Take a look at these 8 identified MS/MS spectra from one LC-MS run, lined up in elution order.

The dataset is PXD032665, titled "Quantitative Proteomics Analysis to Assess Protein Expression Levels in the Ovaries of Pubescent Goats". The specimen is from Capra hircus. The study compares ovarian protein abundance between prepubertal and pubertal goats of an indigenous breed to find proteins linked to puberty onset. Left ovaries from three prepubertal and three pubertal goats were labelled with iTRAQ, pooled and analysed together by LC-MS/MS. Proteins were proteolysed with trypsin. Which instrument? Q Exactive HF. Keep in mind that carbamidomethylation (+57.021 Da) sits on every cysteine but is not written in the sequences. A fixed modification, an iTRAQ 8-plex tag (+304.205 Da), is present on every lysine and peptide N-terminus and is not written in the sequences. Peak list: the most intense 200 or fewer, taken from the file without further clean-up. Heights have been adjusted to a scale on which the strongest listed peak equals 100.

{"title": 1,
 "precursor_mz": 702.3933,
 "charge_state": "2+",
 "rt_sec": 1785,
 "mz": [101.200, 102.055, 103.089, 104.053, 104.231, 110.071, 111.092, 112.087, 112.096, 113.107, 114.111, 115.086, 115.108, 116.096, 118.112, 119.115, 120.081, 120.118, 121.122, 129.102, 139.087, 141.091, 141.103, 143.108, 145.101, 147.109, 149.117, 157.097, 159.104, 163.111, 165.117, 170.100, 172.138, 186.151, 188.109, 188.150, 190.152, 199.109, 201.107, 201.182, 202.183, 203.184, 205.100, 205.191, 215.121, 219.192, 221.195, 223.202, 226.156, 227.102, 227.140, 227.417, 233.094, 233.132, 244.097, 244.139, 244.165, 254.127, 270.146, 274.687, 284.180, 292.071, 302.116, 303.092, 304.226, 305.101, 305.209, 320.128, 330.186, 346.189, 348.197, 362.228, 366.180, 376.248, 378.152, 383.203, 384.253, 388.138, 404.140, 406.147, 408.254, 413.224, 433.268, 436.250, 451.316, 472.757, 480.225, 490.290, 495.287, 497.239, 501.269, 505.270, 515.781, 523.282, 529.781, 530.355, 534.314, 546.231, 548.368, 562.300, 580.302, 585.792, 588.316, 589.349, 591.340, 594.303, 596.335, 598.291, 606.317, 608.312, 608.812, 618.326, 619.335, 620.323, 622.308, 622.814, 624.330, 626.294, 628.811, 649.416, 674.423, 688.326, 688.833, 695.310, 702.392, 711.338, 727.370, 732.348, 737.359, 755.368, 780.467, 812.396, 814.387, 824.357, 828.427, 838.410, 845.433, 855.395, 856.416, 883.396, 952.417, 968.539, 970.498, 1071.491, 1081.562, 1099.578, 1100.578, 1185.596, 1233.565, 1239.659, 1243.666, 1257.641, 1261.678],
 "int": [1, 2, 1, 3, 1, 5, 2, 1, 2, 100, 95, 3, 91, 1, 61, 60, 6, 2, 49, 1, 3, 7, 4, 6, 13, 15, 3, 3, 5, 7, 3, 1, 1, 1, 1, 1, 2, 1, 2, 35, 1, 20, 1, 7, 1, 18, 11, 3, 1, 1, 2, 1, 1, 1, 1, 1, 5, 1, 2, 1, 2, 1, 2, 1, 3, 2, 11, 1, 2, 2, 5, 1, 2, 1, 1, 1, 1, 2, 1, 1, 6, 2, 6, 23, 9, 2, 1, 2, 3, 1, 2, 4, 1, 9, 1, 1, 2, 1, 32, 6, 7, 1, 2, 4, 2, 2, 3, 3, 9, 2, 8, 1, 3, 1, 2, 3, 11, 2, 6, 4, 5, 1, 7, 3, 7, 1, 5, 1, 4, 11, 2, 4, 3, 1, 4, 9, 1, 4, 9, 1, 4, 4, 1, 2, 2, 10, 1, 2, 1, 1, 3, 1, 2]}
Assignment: MSTMTPK
Estimated confidence: very strong
PTMs: only the fixed ones
Neutral mass: 1402.772 Da
Marked peaks:
* 451.32 = y1
* 548.37 = y2
* 649.42 = y3
* 968.54 = y6
* 436.25 = b1
* 523.28 = b2
* 624.33 = b3
* 755.37 = b4
* 856.42 = b5
* 530.36 = y2-H2O
* 505.27 = b2-H2O
* 606.32 = b3-H2O
* 737.36 = b4-H2O
* 838.41 = b5-H2O
* 408.25 = a1
* 495.29 = a2
* 596.34 = a3
* 727.37 = a4
* 828.43 = a5
* 702.39 = prec 2+
* 302.12 = int STM-H2O
* 320.13 = int STM
* 104.05 = imm. M
* 305.21 = cleaved tag
* 113.11 = tag reporter
* 114.11 = tag reporter
* 115.11 = tag reporter
* 118.11 = tag reporter
* 119.12 = tag reporter
* 120.12 = tag reporter
* 121.12 = tag reporter

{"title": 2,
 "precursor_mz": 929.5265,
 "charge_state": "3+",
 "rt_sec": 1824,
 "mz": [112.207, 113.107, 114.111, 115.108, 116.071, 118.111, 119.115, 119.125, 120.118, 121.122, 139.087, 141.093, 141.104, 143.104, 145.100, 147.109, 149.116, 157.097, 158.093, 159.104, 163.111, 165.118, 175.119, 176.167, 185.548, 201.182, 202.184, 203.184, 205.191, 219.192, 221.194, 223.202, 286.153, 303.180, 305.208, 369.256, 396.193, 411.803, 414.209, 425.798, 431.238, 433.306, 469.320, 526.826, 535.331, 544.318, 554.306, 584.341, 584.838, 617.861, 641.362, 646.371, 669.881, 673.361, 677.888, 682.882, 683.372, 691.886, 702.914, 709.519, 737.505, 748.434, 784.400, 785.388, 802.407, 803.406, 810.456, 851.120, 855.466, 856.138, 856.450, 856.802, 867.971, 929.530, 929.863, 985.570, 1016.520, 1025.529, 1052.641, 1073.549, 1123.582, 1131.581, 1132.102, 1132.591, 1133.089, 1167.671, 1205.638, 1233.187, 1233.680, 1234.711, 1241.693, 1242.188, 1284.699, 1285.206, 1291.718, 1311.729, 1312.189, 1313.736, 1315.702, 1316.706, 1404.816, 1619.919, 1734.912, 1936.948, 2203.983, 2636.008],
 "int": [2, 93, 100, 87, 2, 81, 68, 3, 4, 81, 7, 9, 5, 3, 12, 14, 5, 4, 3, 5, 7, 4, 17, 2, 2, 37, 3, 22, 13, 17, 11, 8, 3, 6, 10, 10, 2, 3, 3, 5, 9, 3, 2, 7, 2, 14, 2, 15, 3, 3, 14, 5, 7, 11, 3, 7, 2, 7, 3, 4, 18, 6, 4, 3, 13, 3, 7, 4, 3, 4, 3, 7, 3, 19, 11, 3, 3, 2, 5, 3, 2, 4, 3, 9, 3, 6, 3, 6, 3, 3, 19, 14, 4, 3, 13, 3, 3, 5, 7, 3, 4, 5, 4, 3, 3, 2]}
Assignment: KLSDDNTIGKEEIQQR
Estimated confidence: very strong
PTMs: only the fixed ones
Neutral mass: 2785.558 Da
Marked peaks:
* 175.12 = y1
* 303.18 = y2
* 431.24 = y3
* 544.32 = y4
* 673.36 = y5
* 802.41 = y6
* 1234.71 = y7
* 617.86 = y7 2+
* 1291.72 = y8
* 646.37 = y8 2+
* 1404.82 = y9
* 702.91 = y9 2+
* 1619.92 = y11
* 810.46 = y11 2+
* 1734.91 = y12
* 867.97 = y12 2+
* 1936.95 = y14
* 1025.53 = y15 2+
* 737.51 = b1
* 369.26 = b1 2+
* 425.80 = b2 2+
* 469.32 = b3 2+
* 1052.64 = b4
* 526.83 = b4 2+
* 1167.67 = b5
* 584.34 = b5 2+
* 641.36 = b6 2+
* 691.89 = b7 2+
* 748.43 = b8 2+
* 158.09 = y1-NH3
* 286.15 = y2-NH3
* 414.21 = y3-NH3
* 784.40 = y6-H2O
* 785.39 = y6-NH3
* 1016.52 = y15-H2O 2+
* 682.88 = b7-H2O 2+
* 683.37 = b7-NH3 2+
* 709.52 = a1
* 929.53 = prec 3+
* 113.11 = tag reporter
* 114.11 = tag reporter
* 115.11 = tag reporter
* 118.11 = tag reporter
* 119.12 = tag reporter
* 120.12 = tag reporter
* 121.12 = tag reporter
* 584.84 = b5 2+ isotope
* 803.41 = y6 isotope
* 929.86 = prec 3+ isotope

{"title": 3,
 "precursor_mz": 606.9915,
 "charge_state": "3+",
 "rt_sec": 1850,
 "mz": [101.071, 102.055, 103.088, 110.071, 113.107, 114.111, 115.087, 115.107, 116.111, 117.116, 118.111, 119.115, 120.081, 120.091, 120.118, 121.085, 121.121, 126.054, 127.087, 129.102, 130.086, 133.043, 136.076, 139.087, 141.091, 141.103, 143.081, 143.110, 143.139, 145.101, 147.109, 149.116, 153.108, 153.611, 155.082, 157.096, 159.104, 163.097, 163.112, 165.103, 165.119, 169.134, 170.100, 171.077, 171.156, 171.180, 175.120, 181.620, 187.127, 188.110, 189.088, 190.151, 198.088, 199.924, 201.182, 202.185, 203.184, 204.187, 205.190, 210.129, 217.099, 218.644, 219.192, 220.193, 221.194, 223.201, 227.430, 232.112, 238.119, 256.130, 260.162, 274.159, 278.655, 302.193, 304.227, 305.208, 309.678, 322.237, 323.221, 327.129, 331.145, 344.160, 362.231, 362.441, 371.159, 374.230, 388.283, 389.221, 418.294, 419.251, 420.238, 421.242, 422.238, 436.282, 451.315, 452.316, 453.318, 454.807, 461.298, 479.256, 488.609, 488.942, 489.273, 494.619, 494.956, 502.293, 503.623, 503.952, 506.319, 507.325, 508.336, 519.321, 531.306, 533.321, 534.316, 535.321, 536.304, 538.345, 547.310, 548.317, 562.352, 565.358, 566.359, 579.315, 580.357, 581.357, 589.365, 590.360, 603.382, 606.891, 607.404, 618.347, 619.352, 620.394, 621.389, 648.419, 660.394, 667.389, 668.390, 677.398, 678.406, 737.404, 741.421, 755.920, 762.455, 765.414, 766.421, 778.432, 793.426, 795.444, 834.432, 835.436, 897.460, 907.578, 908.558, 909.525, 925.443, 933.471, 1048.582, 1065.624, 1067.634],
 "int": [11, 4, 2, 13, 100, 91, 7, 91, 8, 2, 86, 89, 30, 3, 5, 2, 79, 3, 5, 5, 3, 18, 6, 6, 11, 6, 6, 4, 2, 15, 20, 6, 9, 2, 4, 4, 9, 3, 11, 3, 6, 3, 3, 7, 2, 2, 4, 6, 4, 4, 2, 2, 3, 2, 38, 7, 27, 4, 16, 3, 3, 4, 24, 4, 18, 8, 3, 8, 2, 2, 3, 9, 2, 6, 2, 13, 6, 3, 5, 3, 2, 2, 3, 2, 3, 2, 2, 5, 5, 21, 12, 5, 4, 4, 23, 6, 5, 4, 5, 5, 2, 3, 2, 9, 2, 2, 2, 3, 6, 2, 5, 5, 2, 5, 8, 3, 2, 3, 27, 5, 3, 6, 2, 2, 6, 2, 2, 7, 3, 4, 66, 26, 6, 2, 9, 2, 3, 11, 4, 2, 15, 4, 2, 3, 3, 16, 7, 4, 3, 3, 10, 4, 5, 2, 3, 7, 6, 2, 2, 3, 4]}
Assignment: NQAFCVQSEK
Estimated confidence: very strong
PTMs: only the fixed ones
Neutral mass: 1817.953 Da
Marked peaks:
* 451.32 = y1
* 580.36 = y2
* 667.39 = y3
* 795.44 = y4
* 419.25 = b1
* 547.31 = b2
* 618.35 = b3
* 765.41 = b4
* 925.44 = b5
* 562.35 = y2-H2O
* 389.22 = y4-H2O 2+
* 519.32 = a2
* 101.07 = imm. Q
* 102.06 = imm. E
* 133.04 = imm. C(cam)
* 305.21 = cleaved tag
* 113.11 = tag reporter
* 114.11 = tag reporter
* 115.11 = tag reporter
* 116.11 = tag reporter
* 117.12 = tag reporter
* 118.11 = tag reporter
* 119.12 = tag reporter
* 120.12 = tag reporter
* 121.12 = tag reporter
* 452.32 = y1 isotope
* 548.32 = b2 isotope
* 581.36 = y2 isotope
* 619.35 = b3 isotope
* 668.39 = y3 isotope
* 766.42 = b4 isotope

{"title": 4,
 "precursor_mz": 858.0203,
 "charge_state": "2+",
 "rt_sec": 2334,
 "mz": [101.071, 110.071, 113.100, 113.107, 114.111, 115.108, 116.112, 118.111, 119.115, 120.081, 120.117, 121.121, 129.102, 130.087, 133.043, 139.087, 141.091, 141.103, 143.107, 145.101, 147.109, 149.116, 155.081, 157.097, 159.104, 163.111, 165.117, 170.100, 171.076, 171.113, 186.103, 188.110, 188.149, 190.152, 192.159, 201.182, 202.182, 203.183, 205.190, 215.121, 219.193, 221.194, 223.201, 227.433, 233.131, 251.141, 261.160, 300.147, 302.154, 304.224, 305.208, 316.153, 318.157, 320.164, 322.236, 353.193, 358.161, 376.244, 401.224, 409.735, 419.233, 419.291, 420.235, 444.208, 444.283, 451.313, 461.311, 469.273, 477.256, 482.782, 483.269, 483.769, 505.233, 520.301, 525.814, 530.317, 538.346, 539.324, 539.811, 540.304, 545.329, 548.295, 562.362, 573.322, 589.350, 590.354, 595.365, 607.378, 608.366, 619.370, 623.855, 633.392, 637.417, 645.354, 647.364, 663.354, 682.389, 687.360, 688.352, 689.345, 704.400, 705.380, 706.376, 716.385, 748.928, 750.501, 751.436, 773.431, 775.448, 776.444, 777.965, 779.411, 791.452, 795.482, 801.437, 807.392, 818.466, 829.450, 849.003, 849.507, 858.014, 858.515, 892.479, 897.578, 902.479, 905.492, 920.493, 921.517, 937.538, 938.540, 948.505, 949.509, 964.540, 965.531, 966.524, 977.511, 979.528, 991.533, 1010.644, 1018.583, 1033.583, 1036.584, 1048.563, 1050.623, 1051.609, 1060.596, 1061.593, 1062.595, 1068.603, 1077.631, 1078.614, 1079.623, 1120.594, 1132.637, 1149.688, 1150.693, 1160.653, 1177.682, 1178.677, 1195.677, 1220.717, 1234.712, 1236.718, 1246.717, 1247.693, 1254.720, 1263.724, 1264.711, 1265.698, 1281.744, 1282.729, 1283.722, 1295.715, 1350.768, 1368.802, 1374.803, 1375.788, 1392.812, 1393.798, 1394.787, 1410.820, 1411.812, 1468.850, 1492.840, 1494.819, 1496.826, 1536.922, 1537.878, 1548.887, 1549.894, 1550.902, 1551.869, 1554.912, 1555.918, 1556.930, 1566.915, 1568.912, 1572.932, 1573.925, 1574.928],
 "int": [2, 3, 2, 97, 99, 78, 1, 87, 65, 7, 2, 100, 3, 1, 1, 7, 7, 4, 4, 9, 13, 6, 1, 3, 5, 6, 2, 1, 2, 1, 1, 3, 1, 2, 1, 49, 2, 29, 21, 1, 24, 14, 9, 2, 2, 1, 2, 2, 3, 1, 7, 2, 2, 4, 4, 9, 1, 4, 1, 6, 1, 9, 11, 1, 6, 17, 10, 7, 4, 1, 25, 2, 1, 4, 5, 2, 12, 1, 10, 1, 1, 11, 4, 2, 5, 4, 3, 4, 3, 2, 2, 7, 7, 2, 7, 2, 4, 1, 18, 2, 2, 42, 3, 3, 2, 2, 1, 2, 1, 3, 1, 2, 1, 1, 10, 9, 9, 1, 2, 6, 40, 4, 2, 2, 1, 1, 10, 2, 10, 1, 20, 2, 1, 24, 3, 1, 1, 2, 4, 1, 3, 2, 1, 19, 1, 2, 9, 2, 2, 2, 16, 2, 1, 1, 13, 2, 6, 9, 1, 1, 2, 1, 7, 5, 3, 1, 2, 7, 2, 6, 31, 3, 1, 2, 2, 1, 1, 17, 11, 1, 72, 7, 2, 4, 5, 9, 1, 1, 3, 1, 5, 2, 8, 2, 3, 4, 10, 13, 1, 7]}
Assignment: REDLFIVSK
Estimated confidence: very strong
PTMs: only the fixed ones
Neutral mass: 1714.026 Da
Marked peaks:
* 451.31 = y1
* 538.35 = y2
* 637.42 = y3
* 750.50 = y4
* 1010.64 = y6
* 1254.72 = y8
* 461.31 = b1
* 705.38 = b3
* 818.47 = b4
* 409.74 = b4 2+
* 965.53 = b5
* 483.27 = b5 2+
* 1078.61 = b6
* 539.81 = b6 2+
* 1177.68 = b7
* 589.35 = b7 2+
* 1264.71 = b8
* 1236.72 = y8-H2O
* 573.32 = b2-NH3
* 688.35 = b3-NH3
* 801.44 = b4-NH3
* 401.22 = b4-NH3 2+
* 948.51 = b5-NH3
* 1060.60 = b6-H2O
* 1061.59 = b6-NH3
* 1160.65 = b7-NH3
* 1247.69 = b8-NH3
* 623.86 = b8-H2O 2+
* 562.36 = a2
* 937.54 = a5
* 1050.62 = a6
* 1149.69 = a7
* 849.00 = prec-H2O 2+
* 849.51 = prec-NH3 2+
* 858.01 = prec 2+
* 358.16 = int EDL
* 113.11 = tag reporter
* 114.11 = tag reporter
* 115.11 = tag reporter
* 116.11 = tag reporter
* 118.11 = tag reporter
* 119.12 = tag reporter
* 120.12 = tag reporter
* 121.12 = tag reporter
* 483.77 = b5 2+ isotope
* 706.38 = b3 isotope
* 858.52 = prec 2+ isotope
* 938.54 = a5 isotope
* 949.51 = b5-NH3 isotope
* 1062.60 = b6-NH3 isotope
* 1079.62 = b6 isotope
* 1150.69 = a7 isotope
* 1178.68 = b7 isotope
Likely co-fragmented peptide: AIGSASEGAQSSLQEVYHK (3+, m/z 857.46): y3 751.44, b6 791.45, b7 920.49, b8 977.51

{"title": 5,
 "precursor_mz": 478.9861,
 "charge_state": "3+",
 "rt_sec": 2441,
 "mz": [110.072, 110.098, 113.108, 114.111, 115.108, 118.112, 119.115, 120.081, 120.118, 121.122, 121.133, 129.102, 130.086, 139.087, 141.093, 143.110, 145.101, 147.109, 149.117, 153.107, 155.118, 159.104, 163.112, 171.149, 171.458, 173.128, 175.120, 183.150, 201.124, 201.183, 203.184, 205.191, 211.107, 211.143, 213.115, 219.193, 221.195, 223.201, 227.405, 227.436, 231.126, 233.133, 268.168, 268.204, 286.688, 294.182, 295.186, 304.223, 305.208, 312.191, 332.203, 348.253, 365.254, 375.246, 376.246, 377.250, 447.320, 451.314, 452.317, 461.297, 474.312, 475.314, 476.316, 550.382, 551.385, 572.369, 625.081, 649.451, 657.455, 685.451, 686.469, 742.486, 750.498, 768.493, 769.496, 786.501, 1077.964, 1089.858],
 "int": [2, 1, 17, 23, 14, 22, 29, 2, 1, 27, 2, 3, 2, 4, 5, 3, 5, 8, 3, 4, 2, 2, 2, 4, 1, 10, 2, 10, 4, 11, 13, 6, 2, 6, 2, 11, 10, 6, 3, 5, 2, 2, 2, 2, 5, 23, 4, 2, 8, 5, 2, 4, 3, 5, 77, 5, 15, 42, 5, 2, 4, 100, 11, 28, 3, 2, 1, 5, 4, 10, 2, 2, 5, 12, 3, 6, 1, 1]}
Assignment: AVPLTVVK
Estimated confidence: very strong
PTMs: only the fixed ones
Neutral mass: 1433.936 Da
Marked peaks:
* 451.31 = y1
* 550.38 = y2
* 649.45 = y3
* 750.50 = y4
* 376.25 = b1
* 475.31 = b2
* 572.37 = b3
* 685.45 = b4
* 786.50 = b5
* 768.49 = b5-H2O
* 348.25 = a1
* 447.32 = a2
* 657.46 = a4
* 173.13 = int TV-CO
* 183.15 = int PL-CO
* 201.12 = int TV
* 211.14 = int PL
* 294.18 = int PLT-H2O
* 312.19 = int PLT
* 305.21 = cleaved tag
* 113.11 = tag reporter
* 114.11 = tag reporter
* 115.11 = tag reporter
* 118.11 = tag reporter
* 119.12 = tag reporter
* 120.12 = tag reporter
* 121.12 = tag reporter
* 295.19 = int PLT-H2O isotope
* 377.25 = b1 isotope
* 452.32 = y1 isotope
* 476.32 = b2 isotope
* 551.39 = y2 isotope
* 769.50 = b5-H2O isotope

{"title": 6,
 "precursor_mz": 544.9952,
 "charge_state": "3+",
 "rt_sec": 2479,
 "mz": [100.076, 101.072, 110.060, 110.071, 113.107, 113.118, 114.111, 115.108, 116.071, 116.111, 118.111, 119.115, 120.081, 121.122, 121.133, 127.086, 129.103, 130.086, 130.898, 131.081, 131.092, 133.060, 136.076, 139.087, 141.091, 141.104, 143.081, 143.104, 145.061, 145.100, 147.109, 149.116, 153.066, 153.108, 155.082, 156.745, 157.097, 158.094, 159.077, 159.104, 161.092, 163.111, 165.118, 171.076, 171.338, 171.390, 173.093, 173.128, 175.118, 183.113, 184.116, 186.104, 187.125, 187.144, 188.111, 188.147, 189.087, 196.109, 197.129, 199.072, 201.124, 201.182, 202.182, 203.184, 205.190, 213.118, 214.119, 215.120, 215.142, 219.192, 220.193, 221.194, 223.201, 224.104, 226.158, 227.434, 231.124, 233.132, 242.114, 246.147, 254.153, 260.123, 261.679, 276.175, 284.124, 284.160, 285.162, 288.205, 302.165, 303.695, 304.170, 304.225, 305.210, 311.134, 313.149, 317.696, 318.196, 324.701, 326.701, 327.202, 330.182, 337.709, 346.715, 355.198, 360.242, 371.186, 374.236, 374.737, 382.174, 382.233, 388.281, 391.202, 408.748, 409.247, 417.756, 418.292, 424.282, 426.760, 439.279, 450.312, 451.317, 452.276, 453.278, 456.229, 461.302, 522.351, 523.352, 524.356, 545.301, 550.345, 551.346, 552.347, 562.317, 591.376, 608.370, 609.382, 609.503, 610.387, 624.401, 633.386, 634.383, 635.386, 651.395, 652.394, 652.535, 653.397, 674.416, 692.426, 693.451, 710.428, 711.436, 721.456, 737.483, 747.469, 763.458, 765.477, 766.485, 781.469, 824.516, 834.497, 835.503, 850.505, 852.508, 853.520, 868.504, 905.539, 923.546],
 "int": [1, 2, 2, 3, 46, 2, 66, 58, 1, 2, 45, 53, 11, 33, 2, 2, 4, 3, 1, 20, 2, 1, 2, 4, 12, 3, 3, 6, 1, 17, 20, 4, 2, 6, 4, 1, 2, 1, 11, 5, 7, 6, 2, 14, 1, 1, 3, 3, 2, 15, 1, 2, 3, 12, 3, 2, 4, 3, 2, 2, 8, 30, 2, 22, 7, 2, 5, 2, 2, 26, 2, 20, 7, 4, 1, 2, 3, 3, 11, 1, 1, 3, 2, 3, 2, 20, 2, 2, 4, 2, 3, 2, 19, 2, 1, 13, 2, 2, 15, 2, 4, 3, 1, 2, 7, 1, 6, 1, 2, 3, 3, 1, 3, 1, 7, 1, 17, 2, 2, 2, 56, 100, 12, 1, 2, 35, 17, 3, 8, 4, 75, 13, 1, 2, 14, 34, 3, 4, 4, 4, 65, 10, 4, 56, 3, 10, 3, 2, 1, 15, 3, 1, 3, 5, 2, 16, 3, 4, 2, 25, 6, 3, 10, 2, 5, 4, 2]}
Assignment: FVTLSATSAK
Estimated confidence: very strong
PTMs: only the fixed ones
Neutral mass: 1631.964 Da
Marked peaks:
* 451.32 = y1
* 226.16 = y1 2+
* 522.35 = y2
* 261.68 = y2 2+
* 609.38 = y3
* 710.43 = y4
* 781.47 = y5
* 868.50 = y6
* 452.28 = b1
* 551.35 = b2
* 652.39 = b3
* 765.48 = b4
* 852.51 = b5
* 923.55 = b6
* 591.38 = y3-H2O
* 692.43 = y4-H2O
* 346.72 = y4-H2O 2+
* 763.46 = y5-H2O
* 382.23 = y5-H2O 2+
* 634.38 = b3-H2O
* 747.47 = b4-H2O
* 834.50 = b5-H2O
* 905.54 = b6-H2O
* 424.28 = a1
* 624.40 = a3
* 737.48 = a4
* 824.52 = a5
* 131.08 = int SA-CO
* 155.08 = int AT-H2O
* 159.08 = int SA
* 161.09 = int TS-CO
* 171.08 = int TS-H2O
* 173.09 = int AT
* 173.13 = int VT-CO
* 183.11 = int VT-H2O
* 189.09 = int TS
* 201.12 = int VT
* 242.11 = int SAT-H2O
* 260.12 = int SAT
* 305.21 = cleaved tag
* 113.11 = tag reporter
* 113.12 = tag reporter
* 114.11 = tag reporter
* 115.11 = tag reporter
* 116.11 = tag reporter
* 118.11 = tag reporter
* 119.12 = tag reporter
* 121.12 = tag reporter
* 184.12 = int VT-H2O isotope
* 453.28 = b1 isotope
* 523.35 = y2 isotope
* 524.36 = y2 2nd isotope
* 552.35 = b2 isotope
* 610.39 = y3 isotope
* 635.39 = b3-H2O isotope
* 653.40 = b3 isotope
* 711.44 = y4 isotope
* 766.49 = b4 isotope
* 835.50 = b5-H2O isotope

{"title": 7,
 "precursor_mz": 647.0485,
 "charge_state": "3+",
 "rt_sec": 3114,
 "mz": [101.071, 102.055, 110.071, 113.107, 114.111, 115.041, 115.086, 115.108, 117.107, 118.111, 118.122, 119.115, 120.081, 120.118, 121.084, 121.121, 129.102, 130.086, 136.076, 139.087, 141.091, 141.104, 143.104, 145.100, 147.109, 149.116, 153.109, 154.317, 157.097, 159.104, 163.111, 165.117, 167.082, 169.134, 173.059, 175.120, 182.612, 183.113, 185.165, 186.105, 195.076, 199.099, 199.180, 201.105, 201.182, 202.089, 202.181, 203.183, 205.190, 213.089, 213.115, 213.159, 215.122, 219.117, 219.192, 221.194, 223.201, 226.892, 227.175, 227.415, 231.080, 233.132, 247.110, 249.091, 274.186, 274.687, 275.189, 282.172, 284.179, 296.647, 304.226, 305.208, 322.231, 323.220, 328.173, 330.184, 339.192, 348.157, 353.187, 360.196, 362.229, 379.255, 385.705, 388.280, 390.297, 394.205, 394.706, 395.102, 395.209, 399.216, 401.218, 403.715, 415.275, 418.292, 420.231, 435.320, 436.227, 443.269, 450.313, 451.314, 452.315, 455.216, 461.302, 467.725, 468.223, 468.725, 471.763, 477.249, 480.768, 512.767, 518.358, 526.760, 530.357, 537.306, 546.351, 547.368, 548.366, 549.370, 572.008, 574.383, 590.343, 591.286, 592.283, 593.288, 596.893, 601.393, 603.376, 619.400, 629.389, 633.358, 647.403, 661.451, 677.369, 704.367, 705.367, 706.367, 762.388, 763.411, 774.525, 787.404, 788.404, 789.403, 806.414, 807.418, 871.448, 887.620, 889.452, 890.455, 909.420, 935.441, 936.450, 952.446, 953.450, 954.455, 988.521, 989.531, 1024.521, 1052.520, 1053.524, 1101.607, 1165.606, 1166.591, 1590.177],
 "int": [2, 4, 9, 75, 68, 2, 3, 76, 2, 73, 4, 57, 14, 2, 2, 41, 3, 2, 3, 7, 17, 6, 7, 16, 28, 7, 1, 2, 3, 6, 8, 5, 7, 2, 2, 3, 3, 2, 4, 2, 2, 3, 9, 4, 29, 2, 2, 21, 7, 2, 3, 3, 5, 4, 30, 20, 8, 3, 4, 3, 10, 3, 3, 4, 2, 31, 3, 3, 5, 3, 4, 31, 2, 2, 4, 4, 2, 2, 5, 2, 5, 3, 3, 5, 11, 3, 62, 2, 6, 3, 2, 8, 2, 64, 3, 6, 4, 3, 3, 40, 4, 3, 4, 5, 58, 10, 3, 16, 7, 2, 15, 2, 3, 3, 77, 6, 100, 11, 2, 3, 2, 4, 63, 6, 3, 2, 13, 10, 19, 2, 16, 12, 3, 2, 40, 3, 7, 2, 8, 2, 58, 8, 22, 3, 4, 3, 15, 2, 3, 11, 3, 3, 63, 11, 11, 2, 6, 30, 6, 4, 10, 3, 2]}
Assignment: GDDITM(ox)VLILPK
Estimated confidence: very strong
PTMs: oxidation on M6
Neutral mass: 1938.124 Da
Marked peaks:
* 451.31 = y1
* 548.37 = y2
* 274.69 = y2 2+
* 661.45 = y3
* 774.53 = y4
* 887.62 = y5
* 362.23 = b1
* 592.28 = b3
* 705.37 = b4
* 806.41 = b5
* 953.45 = b6
* 1052.52 = b7
* 1165.61 = b8
* 530.36 = y2-H2O
* 379.26 = y4-NH3 2+
* 788.40 = b5-H2O
* 889.45 = b6-CH4SO
* 935.44 = b6-H2O
* 988.52 = b7-CH4SO
* 1101.61 = b8-CH4SO
* 677.37 = a4
* 1024.52 = a7
* 348.16 = int TM(ox)V
* 305.21 = cleaved tag
* 113.11 = tag reporter
* 114.11 = tag reporter
* 115.11 = tag reporter
* 117.11 = tag reporter
* 118.11 = tag reporter
* 118.12 = tag reporter
* 119.12 = tag reporter
* 120.12 = tag reporter
* 121.12 = tag reporter
* 275.19 = y2 2+ isotope
* 452.32 = y1 isotope
* 549.37 = y2 isotope
* 593.29 = b3 isotope
* 706.37 = b4 isotope
* 789.40 = b5-H2O isotope
* 807.42 = b5 isotope
* 890.46 = b6-CH4SO isotope
* 936.45 = b6-H2O isotope
* 954.46 = b6 isotope
* 989.53 = b7-CH4SO isotope
* 1053.52 = b7 isotope

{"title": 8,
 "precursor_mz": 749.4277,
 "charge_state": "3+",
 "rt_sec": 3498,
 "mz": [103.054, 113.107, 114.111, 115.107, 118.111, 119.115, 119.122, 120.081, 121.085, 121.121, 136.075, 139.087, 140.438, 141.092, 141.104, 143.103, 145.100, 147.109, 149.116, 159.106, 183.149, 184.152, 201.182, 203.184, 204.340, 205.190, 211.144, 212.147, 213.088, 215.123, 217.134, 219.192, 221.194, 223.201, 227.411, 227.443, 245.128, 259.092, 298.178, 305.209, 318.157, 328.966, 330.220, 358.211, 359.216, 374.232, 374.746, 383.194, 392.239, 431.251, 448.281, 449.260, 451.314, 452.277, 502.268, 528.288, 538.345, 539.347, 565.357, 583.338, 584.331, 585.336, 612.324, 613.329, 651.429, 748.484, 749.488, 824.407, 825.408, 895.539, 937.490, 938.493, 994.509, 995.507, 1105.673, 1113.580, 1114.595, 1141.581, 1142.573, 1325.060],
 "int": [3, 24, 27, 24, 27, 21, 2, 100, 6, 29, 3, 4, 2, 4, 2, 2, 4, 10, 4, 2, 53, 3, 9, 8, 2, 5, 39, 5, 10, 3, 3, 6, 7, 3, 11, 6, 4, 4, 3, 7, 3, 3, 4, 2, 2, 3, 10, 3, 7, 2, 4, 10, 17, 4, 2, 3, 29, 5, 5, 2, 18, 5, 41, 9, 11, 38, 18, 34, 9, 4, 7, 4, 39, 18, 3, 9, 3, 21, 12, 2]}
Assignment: SGYPDLGFPLFPLSK
Estimated confidence: very strong
PTMs: only the fixed ones
Neutral mass: 2245.261 Da
Marked peaks:
* 451.31 = y1
* 538.35 = y2
* 651.43 = y3
* 374.75 = y4 2+
* 895.54 = y5
* 448.28 = y5 2+
* 1105.67 = y7
* 392.24 = b1
* 449.26 = b2
* 612.32 = b3
* 824.41 = b5
* 937.49 = b6
* 994.51 = b7
* 1141.58 = b8
* 431.25 = b2-H2O
* 584.33 = a3
* 1113.58 = a8
* 183.15 = int PL-CO
* 211.14 = int PL
* 213.09 = int PD
* 245.13 = int FP
* 358.21 = int FPL
* 136.08 = imm. Y
* 305.21 = cleaved tag
* 113.11 = tag reporter
* 114.11 = tag reporter
* 115.11 = tag reporter
* 118.11 = tag reporter
* 119.12 = tag reporter
* 119.12 = tag reporter
* 121.12 = tag reporter
* 184.15 = int PL-CO isotope
* 212.15 = int PL isotope
* 539.35 = y2 isotope
* 585.34 = a3 isotope
* 613.33 = b3 isotope
* 825.41 = b5 isotope
* 938.49 = b6 isotope
* 995.51 = b7 isotope